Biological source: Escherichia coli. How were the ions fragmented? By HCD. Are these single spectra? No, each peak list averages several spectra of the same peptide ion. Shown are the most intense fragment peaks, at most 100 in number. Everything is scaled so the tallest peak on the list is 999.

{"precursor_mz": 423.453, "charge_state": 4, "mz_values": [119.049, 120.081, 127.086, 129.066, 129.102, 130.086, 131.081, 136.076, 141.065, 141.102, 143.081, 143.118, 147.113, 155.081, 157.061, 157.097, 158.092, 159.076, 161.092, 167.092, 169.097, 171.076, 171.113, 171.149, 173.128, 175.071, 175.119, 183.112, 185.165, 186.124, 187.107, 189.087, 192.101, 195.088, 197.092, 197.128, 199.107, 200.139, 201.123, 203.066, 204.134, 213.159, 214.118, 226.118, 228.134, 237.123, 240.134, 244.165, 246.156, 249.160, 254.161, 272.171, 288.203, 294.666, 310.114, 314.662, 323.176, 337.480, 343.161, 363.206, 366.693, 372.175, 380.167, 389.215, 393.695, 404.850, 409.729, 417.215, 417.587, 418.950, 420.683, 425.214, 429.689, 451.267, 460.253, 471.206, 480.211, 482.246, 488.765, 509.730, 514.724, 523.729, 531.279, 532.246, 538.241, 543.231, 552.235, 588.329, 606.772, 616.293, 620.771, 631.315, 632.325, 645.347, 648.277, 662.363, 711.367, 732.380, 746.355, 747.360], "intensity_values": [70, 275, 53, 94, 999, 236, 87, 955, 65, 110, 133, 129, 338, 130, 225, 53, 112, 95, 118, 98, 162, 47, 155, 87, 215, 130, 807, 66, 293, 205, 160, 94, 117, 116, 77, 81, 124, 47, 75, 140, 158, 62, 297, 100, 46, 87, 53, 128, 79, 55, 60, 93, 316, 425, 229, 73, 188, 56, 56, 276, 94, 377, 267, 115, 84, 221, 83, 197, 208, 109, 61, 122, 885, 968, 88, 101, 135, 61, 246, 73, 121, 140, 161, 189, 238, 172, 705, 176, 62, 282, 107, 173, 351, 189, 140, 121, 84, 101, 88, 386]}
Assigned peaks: 175.119 [y(1)]; 288.203 [y(2)]; 451.267 [y(3)]; 588.329 [y(4)]; 294.666 [y(4)²⁺]; 645.347 [y(5)]; 323.176 [y(5)²⁺]; 732.380 [y(6)]; 366.693 [y(6)²⁺]; 417.215 [y(7)²⁺]; 532.246 [y(9)²⁺]; 314.662 [b(5)²⁺]; 372.175 [b(6)²⁺]; 429.689 [b(7)²⁺]; 480.211 [b(8)²⁺]; 523.729 [b(9)²⁺]; 552.235 [b(10)²⁺]; 620.771 [b(11)²⁺]; 158.092 [y(1)-NH3]; 482.246 [b(4)-NH3]; 420.683 [b(7)-H2O²⁺]; 471.206 [b(8)-H2O²⁺]; 514.724 [b(9)-H2O²⁺]; 543.231 [b(10)-H2O²⁺]; 418.950 [parent-H2O⁴⁺]; 161.092 [internal TS-CO]; 167.092 [internal GH-CO]; 171.076 [internal TS-H2O]; 189.087 [internal TS]; 195.088 [internal GH]; 136.076 [imm(Y)]
ID: RRGEEDDTSGHYLR
Posterior probability: 0.99
Modifications: none; Molecular formula: C68H107N25O26; Cleavages seen: 9 of 13; Protein match: Molybdenum cofactor biosynthesis protein B (moaB, P0AEZ9); Residues: 21-34; Taxon: Escherichia coli